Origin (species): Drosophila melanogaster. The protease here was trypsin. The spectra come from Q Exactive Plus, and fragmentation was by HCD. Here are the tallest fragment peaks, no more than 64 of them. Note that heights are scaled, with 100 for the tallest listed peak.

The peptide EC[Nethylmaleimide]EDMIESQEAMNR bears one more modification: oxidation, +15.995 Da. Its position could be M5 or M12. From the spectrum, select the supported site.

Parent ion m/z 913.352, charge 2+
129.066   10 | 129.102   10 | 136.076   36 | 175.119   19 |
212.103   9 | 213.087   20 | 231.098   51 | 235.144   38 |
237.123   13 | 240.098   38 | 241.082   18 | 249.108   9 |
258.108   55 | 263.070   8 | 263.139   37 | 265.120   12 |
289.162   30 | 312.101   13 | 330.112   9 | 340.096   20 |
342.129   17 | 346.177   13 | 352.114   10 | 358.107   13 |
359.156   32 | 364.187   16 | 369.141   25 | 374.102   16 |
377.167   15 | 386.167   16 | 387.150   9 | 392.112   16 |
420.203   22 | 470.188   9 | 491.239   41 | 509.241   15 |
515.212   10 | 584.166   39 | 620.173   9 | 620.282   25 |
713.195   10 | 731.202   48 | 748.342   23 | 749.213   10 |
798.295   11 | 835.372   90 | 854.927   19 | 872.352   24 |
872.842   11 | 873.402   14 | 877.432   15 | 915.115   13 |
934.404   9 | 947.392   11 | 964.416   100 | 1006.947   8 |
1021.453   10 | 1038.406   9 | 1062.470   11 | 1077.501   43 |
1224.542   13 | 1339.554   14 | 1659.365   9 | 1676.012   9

The site of modification is M5; the peptide is EC[Nethylmaleimide]EDM[Oxidation]IESQEAMNR. With the modification on M5 there is a fit to y7 at 835.372, y8 at 964.416 and y9 at 1077.501; with it on M12 there is not.

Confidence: 0.99
Identified fragments:
ion	m/z
y1	175.119
int. QE-18	240.098
int. QE	258.108
int. DM[Oxidation]	263.070
y2	289.162
a2	330.112
b2-18	340.096
b2	358.107
int. EDM[Oxidation]-18	374.102
int. EDM[Oxidation]	392.112
y3	420.203
y4	491.239
b4-18	584.166
int. C[Nethylmaleimide]EDM[Oxidation]	620.173
y5	620.282
b5-18	731.202
y6	748.342
b5	749.213
b6-64	798.295
y7	835.372
y8-17	947.392
y8	964.416
y9	1077.501
y10	1224.542
y11	1339.554